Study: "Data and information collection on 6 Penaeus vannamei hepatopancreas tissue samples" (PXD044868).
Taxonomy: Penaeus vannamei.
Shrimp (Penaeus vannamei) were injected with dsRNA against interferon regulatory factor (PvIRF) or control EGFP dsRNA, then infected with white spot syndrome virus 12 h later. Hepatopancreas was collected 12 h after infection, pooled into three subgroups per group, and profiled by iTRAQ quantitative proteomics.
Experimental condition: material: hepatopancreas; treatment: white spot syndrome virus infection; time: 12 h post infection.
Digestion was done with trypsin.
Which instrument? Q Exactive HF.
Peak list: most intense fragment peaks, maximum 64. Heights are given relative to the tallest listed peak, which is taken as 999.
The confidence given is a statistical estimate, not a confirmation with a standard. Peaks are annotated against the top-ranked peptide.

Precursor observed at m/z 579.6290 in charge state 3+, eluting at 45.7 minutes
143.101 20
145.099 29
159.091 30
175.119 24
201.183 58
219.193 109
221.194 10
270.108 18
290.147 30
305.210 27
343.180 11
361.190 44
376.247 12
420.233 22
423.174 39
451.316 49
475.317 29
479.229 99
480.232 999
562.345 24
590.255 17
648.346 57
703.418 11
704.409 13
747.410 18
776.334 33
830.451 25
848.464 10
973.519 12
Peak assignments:
175.12	y1
290.15	y2
590.26	y5
776.33	y6
420.23	b1
648.35	b3
747.41	b4
848.46	b5
830.45	b5-H2O
159.09	immonium W
305.21	intact tag
Possible identities:
1. (+304.21)-DLDVTIWNADDR (confidence 90%)
Molecular formula: C68[13C]7H117N20[15N]O26
Bonds covered: 8 of 11
Peptide ends: one end was not made by the enzyme